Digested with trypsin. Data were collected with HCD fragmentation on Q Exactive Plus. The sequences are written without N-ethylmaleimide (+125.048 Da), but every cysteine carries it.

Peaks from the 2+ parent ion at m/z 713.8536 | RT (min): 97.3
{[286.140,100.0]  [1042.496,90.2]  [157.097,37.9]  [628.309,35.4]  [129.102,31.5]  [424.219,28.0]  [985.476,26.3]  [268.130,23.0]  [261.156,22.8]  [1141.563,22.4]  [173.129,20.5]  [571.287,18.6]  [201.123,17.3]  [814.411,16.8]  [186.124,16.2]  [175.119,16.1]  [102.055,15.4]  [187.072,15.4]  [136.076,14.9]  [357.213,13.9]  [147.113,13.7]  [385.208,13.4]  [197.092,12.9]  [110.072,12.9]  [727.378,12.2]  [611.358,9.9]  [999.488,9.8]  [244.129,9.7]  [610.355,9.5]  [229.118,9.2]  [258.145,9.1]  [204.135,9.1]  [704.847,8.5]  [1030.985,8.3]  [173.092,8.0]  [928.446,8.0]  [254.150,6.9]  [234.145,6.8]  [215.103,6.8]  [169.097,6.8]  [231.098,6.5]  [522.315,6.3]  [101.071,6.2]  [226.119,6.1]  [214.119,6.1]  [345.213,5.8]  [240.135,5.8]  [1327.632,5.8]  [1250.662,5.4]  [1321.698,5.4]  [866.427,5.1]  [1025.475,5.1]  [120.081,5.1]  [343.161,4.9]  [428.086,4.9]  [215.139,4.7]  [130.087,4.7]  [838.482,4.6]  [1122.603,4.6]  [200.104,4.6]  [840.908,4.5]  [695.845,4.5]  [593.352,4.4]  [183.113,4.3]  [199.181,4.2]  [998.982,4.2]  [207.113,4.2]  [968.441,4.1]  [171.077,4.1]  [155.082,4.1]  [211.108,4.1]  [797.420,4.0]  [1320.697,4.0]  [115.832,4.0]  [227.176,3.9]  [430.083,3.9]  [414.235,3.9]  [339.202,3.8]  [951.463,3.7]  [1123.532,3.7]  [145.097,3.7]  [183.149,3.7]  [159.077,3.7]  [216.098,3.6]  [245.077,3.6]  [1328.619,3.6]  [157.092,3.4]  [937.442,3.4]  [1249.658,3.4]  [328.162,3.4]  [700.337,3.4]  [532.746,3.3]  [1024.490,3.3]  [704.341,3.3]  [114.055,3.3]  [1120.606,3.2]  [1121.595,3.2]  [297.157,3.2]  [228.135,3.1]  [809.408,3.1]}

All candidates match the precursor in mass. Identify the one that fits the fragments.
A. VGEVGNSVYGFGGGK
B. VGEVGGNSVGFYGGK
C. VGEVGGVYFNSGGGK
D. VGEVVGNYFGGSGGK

Choose B, VGEVGGNSVGFYGGK. Matched b and y ions by option: 11 for A, 16 for B, 12 for C and 10 for D.

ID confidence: 99%
Fragment assignments: Imm-E (102.055) | Imm-F (120.081) | a2 (129.102) | y1-17 (130.087) | Imm-Y (136.076) | y1 (147.113) | b2 (157.097) | int GE-28 (159.077) | y2-18 (186.124) | int GE (187.072) | int EV-28 (201.123) | y2 (204.135) | int EV-18 (211.108) | int VGG (214.119) | int EV (229.118) | y3-17 (244.129) | a3 (258.145) | y3 (261.156) | b3-18 (268.130) | b3 (286.140) | int VGGN (328.162) | int GEVG (343.161) | a4 (357.213) | b4 (385.208) | y4 (424.219) | y5 (571.287) | y6 (628.309) | prec-18^2 (704.847) | y7 (727.378) | y8 (814.411) | y9 (928.446) | y10-17 (968.441) | y10 (985.476) | y11-18 (1024.490) | y11-17 (1025.475) | y11 (1042.496) | y12 (1141.563) | y14 (1327.632)